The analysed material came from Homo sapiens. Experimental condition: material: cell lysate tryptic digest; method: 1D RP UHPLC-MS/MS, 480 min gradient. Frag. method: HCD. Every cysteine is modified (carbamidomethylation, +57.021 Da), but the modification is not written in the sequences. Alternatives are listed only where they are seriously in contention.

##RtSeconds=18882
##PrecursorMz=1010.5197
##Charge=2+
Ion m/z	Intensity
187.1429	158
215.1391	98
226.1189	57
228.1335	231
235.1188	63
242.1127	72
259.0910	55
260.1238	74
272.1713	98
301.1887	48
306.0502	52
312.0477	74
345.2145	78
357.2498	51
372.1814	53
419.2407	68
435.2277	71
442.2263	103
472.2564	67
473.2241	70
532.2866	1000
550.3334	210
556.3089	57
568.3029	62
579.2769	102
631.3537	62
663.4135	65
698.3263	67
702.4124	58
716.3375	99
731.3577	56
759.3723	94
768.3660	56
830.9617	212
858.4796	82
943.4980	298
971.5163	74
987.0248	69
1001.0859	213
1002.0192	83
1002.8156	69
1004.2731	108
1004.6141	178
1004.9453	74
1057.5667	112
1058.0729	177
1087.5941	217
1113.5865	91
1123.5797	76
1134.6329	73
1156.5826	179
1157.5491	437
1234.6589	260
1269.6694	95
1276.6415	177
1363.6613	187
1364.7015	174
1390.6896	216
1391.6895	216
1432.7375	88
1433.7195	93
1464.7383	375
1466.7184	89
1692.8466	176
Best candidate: LNVDLTEFQTNLVPYPR via the M+1 peak
Reliability: 0.90
Other possibilities: none
Mods: none; Matched intensity: 32%; Bond coverage: 11 of 16; Stretches of unproven order: L1-N2, T6-E7, Q9-T10, N11-L12, P16-R17
Peak identities: y2 = 272.1713; y3 = 435.2277; y4 = 532.2866; y5 = 631.3537; y7 = 858.4796; y9 = 1087.5941; y10 = 1234.6589; y12 = 1464.7383; y14 = 1692.8466; b2 = 228.1335; b4 = 442.2263; b7-NH3 = 768.3660